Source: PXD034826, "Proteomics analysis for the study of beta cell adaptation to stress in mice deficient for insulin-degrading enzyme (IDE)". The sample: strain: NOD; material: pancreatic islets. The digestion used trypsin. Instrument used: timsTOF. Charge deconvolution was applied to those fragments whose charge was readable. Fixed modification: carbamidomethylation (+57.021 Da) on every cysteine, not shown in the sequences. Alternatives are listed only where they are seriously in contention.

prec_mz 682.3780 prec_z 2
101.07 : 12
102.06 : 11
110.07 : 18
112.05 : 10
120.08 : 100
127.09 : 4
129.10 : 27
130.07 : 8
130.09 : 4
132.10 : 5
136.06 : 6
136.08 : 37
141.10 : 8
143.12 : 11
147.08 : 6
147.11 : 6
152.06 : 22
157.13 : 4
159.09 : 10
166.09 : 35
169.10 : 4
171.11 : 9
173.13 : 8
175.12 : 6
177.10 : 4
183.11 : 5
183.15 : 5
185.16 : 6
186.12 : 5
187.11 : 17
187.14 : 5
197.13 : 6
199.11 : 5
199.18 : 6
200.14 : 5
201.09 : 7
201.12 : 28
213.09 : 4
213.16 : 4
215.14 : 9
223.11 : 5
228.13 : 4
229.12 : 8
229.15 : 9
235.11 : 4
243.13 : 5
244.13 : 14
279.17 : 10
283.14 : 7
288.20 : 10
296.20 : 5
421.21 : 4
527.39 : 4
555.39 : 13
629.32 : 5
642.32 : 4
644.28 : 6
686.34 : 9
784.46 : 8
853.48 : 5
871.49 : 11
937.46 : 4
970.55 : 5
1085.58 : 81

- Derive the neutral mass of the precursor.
  From (m/z − 1.00728) × 2 we get 1362.741 Da.

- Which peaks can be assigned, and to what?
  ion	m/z
y1	166.09
y2	279.17
b5	555.39
b8	784.46
b9	871.49
b10	970.55
b11	1085.58
b9-H2O	853.48
a5	527.39
internal LGG	228.13
imm(F)	120.08

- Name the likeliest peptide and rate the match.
  KLSLLGGDSVDIF [99%]

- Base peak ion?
  That's imm(F) at m/z 120.08, in other words the immonium ion of phenylalanine.